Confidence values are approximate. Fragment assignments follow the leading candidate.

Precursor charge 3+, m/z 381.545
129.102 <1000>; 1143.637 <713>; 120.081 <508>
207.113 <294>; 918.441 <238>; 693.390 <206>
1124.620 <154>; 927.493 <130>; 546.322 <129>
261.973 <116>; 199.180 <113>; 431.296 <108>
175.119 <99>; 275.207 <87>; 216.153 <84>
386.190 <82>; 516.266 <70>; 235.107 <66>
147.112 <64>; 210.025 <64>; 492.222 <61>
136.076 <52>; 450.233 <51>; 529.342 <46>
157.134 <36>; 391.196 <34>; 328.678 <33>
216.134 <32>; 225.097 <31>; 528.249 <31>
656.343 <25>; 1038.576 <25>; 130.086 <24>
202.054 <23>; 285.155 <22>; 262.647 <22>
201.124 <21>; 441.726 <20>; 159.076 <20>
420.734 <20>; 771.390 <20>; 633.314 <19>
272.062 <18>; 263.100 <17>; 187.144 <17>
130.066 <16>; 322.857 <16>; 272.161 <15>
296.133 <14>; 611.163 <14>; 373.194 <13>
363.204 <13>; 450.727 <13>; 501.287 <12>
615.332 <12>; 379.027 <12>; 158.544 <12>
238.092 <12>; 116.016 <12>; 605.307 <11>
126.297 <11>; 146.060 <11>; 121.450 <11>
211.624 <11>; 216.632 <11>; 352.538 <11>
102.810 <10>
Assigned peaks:
imm F 120.08
y1-H2O 129.10
y1-NH3 130.09
y1 147.11
b2 216.13
y4++ 216.15
y2 275.21
b3-H2O 285.16
int KSF 363.20
y7++ 420.73
y4 431.30
b4 450.23
y5 546.32
y6 693.39
y8 927.49
Putative IDs:
- SKSFFDGVKK (99%)
Bond coverage: 7 of 9 | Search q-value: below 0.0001 | Organism: Escherichia coli

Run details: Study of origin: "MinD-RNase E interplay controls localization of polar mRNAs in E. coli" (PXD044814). The sample material stems from Escherichia coli. Protease for the digest: trypsin. Measured on Q Exactive Plus. Charge deconvolution was applied to those fragments whose charge was readable.